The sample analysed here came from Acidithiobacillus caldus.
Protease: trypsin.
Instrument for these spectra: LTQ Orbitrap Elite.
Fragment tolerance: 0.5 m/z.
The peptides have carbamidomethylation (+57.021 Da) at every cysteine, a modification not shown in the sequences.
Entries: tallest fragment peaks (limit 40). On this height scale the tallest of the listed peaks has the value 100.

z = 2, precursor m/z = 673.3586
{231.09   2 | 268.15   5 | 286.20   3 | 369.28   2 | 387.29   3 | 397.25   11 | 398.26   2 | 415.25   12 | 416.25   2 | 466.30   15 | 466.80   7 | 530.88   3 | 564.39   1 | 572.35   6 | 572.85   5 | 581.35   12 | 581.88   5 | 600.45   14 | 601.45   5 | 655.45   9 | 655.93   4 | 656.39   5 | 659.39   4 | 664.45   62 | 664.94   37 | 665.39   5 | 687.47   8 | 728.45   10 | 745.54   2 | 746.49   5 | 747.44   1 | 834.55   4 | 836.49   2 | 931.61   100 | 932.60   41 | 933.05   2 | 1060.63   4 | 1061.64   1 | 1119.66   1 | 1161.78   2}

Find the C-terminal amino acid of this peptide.
Arginine, symbol R.

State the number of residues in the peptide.
Number of residues: 13.

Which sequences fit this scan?
* LATEPFSPTGGLR (near certain)

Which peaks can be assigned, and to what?
y6 = 600.45, y7 = 687.47, y8 = 834.55, y9 = 931.61, y9++ = 466.30, y10 = 1060.63, y10++ = 530.88, y11++ = 581.35, b3 = 286.20, b4 = 415.25, b6 = 659.39, b7 = 746.49, y11-H2O++ = 572.35, b3-H2O = 268.15, b4-H2O = 397.25, b7-H2O = 728.45, a4 = 387.29, parent-H2O++ = 664.45, b4 isotope = 416.25, y6 isotope = 601.45, b7 isotope = 747.44, y9 isotope = 932.60, y10 isotope = 1061.64

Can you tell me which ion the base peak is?
Ion: y9. m/z: 931.61. Corresponds to the last 9 residues (PFSPTGGLR), charge 1+.

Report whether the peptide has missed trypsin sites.
Zero.

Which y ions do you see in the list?
y6, y7, y8, y9, y10 and y11.